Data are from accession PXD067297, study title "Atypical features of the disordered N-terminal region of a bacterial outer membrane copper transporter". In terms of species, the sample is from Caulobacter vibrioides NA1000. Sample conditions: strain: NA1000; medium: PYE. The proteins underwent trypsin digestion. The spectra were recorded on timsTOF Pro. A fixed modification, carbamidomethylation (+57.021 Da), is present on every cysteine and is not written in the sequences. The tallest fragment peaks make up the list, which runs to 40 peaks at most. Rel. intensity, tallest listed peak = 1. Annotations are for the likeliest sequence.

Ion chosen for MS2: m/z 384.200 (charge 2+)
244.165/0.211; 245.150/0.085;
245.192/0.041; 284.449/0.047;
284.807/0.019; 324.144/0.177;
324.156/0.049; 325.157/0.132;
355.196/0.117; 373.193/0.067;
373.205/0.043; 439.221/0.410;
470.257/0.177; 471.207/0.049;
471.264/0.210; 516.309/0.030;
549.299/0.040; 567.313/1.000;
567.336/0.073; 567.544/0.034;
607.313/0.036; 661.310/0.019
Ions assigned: 244.17 y2 | 373.21 y3 | 470.26 y4 | 567.31 y5 | 355.20 y3-H2O | 549.30 y5-H2O | 324.16 int(EPP)
Possible identities:
#1 AEPPEPK [98%]
Modifications: none; Molecular formula: C34H54N8O12; Backbone bonds with an ion: 4 of 6; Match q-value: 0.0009; Protein match: Di-/tripeptide transporter (CCNA_03524, A0A0H3CBT4); Order not shown by the fragments: A1-E2, P6-K7